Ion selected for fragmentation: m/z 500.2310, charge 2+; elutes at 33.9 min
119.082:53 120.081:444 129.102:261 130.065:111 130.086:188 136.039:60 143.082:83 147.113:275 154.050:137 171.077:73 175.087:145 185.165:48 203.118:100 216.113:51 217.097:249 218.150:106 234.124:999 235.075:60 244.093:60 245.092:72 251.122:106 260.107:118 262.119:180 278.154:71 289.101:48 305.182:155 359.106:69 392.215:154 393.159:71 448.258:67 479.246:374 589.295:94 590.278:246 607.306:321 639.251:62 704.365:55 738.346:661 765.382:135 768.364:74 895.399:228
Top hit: NFMQSSSAK
Estimated confidence: confident, 99%
Could also be: -
Mods: none
Molecular formula: C41H66N12O15S
Precursor mass error: -1.7 ppm
Backbone bonds with an ion: 7 of 8
Stretches of unproven order: N1-F2
Interpreted peaks:
119.082 53 ?
120.081 444 imm. F
129.102 261 y1-H2O
130.065 111 ?
130.086 188 y1-NH3
136.039 60 ?
143.082 83 ?
147.113 275 y1
154.050 137 ?
171.077 73 ?
175.087 145 ?
185.165 48 ?
203.118 100 ?
216.113 51 ?
217.097 249 ?
218.150 106 y2
234.124 999 a2
235.075 60 ?
244.093 60 ?
245.092 72 b2-NH3
251.122 106 ?
260.107 118 MQ internal
262.119 180 b2
278.154 71 ?
289.101 48 ?
305.182 155 y3
359.106 69 ?
392.215 154 y4
393.159 71 b3
448.258 67 ?
479.246 374 y5
589.295 94 y6-H2O
590.278 246 y6-NH3
607.306 321 y6
639.251 62 ?
704.365 55 ?
738.346 661 y7
765.382 135 ?
768.364 74 ?
895.399 228 ?

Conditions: Sample source (organism): Homo sapiens. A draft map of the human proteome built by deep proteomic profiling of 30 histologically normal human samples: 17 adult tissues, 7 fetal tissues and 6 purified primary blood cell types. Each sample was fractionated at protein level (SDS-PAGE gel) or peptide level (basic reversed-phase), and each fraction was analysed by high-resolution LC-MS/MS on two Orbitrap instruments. The sample: clinical group: histologically normal; time: adult; material: gallbladder; extract: basic reversed-phase peptide fractionation; method: basic reversed-phase fractionation, LTQ Orbitrap Elite; fraction: 02. The peptide ions were fragmented by HCD.